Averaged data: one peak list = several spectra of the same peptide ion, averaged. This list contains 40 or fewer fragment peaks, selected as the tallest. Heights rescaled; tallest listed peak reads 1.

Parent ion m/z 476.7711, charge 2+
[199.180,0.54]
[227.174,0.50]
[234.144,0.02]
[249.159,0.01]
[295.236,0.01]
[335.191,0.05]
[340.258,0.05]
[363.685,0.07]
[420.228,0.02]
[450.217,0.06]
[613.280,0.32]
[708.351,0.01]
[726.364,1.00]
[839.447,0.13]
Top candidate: LLIYDTSK
Certainty: 99%
Mods: none
Elemental formula: C44H73N9O14
Explained intensity: 99%
Backbone bonds with an ion: 6 of 7
Order not fixed by the main ion series: S7-K8
Identified fragments:
199.180  a(2)
227.174  b(2)
234.144  y(2)
335.191  y(3)
340.258  b(3)
363.685  y(6)++
420.228  y(7)++
450.217  y(4)
613.280  y(5)
708.351  y(6)-H2O
726.364  y(6)
839.447  y(7)

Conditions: Which fragmentation method? HCD.